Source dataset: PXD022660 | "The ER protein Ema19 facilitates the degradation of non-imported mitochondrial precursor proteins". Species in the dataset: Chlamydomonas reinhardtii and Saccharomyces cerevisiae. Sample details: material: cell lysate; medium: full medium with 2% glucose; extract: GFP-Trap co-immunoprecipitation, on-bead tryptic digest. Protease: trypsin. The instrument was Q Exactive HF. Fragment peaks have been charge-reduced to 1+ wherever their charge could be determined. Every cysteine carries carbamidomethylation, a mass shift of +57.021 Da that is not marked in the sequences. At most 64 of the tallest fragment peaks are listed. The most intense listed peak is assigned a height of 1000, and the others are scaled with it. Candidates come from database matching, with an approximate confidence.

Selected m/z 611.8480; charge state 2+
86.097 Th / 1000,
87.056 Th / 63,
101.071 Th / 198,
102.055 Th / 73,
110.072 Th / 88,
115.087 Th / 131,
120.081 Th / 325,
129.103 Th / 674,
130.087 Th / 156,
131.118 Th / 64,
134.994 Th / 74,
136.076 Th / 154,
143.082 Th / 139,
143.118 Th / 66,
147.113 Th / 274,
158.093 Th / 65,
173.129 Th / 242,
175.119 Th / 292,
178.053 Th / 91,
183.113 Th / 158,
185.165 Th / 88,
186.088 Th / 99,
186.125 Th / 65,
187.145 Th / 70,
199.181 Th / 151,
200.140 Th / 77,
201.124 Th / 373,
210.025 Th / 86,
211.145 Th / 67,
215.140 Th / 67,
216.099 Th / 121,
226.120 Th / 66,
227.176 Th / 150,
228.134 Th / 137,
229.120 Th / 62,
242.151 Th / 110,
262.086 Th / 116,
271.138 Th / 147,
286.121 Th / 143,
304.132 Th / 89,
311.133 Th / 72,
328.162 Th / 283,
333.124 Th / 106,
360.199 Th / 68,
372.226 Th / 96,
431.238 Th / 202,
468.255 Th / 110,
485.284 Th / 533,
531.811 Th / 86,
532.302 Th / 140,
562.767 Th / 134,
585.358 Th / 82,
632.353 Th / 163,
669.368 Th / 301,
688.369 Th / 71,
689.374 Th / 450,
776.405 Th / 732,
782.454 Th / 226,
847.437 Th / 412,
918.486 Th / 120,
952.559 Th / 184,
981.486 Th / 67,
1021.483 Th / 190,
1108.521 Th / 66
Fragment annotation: y1 +K (147.11) | y7 (669.37) | y8 +I (782.45) | y10 +GL (952.56) | b1 +[Carbamyl]-V (143.08) | b2 +Q (271.14) | b3 +G (328.16) | y1-H2O (129.10) | y1-NH3 (130.09) | y11-H2O 2+ (531.81) | y11-NH3 2+ (532.30) | b3-NH3 (311.13) | a1 (115.09) | imm. L/I (86.10) | imm. Q (101.07) | imm. H (110.07)
Peptide call: [Carbamyl]-VQGLIGHASAVK (confidence 85%)
Modified residues: carbamylation on the N-terminus
Formula: C53H91N17O16
Precursor mass error: -1.2 ppm
Share of listed intensity explained: 36%
Protein: Protein transport protein SEC23 (SEC23, P15303)
Precursor neutral mass: 1221.681 Da
Stretches of unproven order: G6-V11